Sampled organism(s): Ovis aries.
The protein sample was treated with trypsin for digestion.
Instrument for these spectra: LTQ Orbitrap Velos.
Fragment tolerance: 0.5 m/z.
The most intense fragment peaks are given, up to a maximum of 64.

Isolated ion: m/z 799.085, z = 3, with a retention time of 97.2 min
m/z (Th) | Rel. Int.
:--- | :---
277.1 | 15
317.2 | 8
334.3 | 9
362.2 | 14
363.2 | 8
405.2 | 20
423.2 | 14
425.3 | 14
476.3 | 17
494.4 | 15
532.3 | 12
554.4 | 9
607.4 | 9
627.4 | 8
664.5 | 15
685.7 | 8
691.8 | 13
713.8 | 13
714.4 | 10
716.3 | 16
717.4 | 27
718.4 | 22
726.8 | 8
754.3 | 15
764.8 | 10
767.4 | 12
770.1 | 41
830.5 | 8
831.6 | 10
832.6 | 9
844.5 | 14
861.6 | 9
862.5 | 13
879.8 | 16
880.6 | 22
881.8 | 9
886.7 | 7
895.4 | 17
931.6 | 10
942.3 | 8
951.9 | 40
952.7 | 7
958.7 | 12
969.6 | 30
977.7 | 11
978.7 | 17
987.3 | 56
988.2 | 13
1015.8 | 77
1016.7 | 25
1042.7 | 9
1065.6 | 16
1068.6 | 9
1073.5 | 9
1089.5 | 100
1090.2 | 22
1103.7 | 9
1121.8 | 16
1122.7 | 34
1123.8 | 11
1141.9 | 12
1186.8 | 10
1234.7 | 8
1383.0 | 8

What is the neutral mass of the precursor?
Taking the proton mass 1.00728 off the m/z and then multiplying by 3 gives 2394.233 Da.

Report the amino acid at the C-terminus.
That is alanine (A).

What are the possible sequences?
ISEEADAKLKEIVTNFLAGFEA [very strong, 99%]

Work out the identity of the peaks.
1089.5 = b20^2+ | 1015.8 = b19^2+ | 987.3 = b18^2+ | 951.9 = b17^2+ | 969.6 = y9 | 405.2 = y4-H2O | 895.4 = b16^2+ | 716.3 = b7 | 754.3 = y7 | 494.4 = y5 | 664.5 = b12^2+ | 844.5 = b8 | 423.2 = y4 | 713.8 = b13^2+ | 1141.9 = y21^2+ | 764.8 = b14^2+ | 1068.6 = y10 | 607.4 = y6 | 627.4 = b6-H2O

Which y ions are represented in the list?
y4, y5, y6, y7, y9, y10 and y21.

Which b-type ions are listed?
b7, b8, b12, b13, b14, b16, b17, b18, b19 and b20.

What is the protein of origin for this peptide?
ATP synthase subunit alpha (JEQ12_012011, A0A8N7XJ64), residues 532 to 553.